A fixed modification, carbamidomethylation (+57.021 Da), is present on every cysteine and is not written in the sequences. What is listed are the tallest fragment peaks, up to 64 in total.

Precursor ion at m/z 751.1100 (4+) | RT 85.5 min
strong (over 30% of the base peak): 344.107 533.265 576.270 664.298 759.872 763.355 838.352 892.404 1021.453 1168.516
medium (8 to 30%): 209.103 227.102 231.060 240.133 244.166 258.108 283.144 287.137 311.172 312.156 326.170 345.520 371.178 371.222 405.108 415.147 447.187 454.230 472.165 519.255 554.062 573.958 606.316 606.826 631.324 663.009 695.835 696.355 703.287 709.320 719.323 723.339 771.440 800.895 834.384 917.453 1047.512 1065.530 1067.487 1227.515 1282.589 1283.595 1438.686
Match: HALEEEEKVPVEQVTNFEEVCDEIK with an M+1 precursor
Confidence in the match: high, 90%
Modifications: only the fixed ones; Chemical formula: C129H202N32O48S; Monoisotopic mass: 2999.4070 Da; Matched intensity: 53%; Taxon: Homo sapiens; Observed mass: 3000.411 Da (M+1 peak)
Peaks accounted for:
- 664.298: y5
- 763.355: y6
- 892.404: y7
- 1021.453: y8
- 1168.516: y9
- 209.103: b2
- 709.320: b6
- 838.352: b7
- 1065.530: b9
- 533.265: b9^2
- 631.324: b11^2
- 695.835: b12^2
- 759.872: b13^2
- 371.222: y3-18
- 1047.512: b9-18
- 800.895: b14-17^2
- 258.108: EQ internal
- 326.170: PVE internal
- 405.108: CDE internal
- 454.230: PVEQ internal

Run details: Sample source (organism): Homo sapiens. Experimental condition: material: cultured cells; fraction: HILIC fraction 13. The protease here was trypsin. Fragmentation by HCD.